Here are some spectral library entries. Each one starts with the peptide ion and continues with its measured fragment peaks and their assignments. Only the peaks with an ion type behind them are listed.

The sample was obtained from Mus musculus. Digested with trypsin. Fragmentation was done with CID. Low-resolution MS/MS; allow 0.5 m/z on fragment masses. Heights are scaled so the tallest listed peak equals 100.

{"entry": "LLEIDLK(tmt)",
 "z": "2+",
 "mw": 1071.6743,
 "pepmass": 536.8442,
 "peaks": [[199.12, 12, "a2"], [227.20, 19, "b2"], [356.29, 26, "b3"], [376.33, 100, "y1"], [377.34, 7, "y1 isotope"], [469.40, 31, "b4"], [470.49, 4, "b4 isotope"], [489.43, 38, "y2"], [490.50, 9, "y2 isotope"], [527.90, 31, "p-H2O++"], [566.46, 5, "b5-H2O"], [584.42, 30, "b5"], [604.48, 69, "y3"], [605.64, 10, "y3 isotope"], [697.56, 40, "b6"], [698.39, 5, "b6 isotope"], [717.56, 40, "y4"], [846.63, 32, "y5"]]}
How sure: confident, 98%